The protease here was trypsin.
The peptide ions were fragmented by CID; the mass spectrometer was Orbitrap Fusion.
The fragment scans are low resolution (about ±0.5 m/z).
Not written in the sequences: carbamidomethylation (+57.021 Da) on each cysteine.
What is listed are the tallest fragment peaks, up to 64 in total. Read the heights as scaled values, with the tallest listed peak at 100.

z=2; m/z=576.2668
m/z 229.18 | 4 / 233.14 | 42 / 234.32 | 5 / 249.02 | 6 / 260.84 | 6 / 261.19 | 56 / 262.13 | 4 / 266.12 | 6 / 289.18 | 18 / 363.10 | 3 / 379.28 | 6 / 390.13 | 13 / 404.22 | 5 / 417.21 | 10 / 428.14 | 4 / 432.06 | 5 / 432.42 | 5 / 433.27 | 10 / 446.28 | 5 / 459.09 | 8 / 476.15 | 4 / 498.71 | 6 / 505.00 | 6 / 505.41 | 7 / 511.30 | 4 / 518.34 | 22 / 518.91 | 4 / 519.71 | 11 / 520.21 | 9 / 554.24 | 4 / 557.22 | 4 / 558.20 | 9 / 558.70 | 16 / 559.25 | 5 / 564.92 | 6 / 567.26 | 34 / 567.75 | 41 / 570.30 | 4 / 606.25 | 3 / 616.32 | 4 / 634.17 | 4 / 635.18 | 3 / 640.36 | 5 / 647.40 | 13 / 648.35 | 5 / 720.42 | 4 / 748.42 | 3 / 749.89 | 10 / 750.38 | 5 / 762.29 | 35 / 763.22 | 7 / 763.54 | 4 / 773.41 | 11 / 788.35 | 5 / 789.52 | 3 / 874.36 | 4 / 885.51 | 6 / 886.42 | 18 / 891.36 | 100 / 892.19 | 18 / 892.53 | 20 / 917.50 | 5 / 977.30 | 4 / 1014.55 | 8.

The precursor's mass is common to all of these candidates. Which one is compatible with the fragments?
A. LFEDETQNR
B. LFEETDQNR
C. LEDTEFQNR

Candidate A: LFEDETQNR. Matches among the b and y ions: 13 for A, 10 for B and 5 for C.

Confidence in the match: firm
Matched peaks:
891.36 y7+
261.19 b2+
233.14 a2+
567.75 precursor-H2O++
762.29 y6+
518.34 y4+
289.18 y2+
892.19 y7+ M+1
647.40 y5+
390.13 b3+
519.71 y8++
417.21 y3+
763.22 y6+ M+1
446.28 y7++
648.35 y5+ M+1
874.36 y7-NH3+
616.32 b5-H2O+
606.25 a5+